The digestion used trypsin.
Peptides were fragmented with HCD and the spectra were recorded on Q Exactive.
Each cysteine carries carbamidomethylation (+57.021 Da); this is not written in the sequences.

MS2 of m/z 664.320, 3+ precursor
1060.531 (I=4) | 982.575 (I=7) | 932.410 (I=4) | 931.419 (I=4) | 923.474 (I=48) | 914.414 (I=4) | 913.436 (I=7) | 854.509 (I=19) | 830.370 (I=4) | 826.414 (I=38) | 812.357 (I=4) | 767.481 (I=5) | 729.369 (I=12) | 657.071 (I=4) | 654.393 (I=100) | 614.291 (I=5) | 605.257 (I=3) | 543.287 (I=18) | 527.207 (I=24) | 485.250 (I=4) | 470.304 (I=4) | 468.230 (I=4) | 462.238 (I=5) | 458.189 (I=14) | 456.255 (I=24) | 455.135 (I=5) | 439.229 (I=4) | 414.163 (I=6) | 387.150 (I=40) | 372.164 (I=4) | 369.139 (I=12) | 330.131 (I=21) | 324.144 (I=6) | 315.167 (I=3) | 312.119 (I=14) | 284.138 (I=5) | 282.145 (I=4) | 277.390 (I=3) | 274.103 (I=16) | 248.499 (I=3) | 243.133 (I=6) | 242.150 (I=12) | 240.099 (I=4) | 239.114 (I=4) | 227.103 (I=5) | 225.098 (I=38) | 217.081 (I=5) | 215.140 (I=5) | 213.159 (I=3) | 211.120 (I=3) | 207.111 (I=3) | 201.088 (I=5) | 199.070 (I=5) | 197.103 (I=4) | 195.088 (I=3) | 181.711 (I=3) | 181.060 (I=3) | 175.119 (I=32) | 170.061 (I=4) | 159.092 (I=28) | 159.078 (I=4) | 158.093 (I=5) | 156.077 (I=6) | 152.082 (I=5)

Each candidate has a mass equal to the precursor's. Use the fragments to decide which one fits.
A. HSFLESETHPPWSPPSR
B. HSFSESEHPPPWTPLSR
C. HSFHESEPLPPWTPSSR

Select A (HSFLESETHPPWSPPSR).

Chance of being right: 99%
Peaks accounted for:
* 158.09 = y1-NH3
* 159.09 = immonium W
* 175.12 = y1
* 197.10 = a2
* 199.07 = internal ES-H2O
* 211.12 = internal TH-CO
* 217.08 = internal ES
* 225.10 = b2
* 239.11 = internal TH
* 243.13 = b4^2
* 282.15 = internal SPP
* 284.14 = internal PW
* 372.16 = b3
* 439.23 = y4-NH3
* 456.26 = y4
* 462.24 = y8^2
* 485.25 = b4
* 543.29 = y5
* 614.29 = b5
* 729.37 = y6
* 812.36 = b7-H2O
* 826.41 = y7
* 830.37 = b7
* 923.47 = y8
* 931.42 = b8
* 1060.53 = y9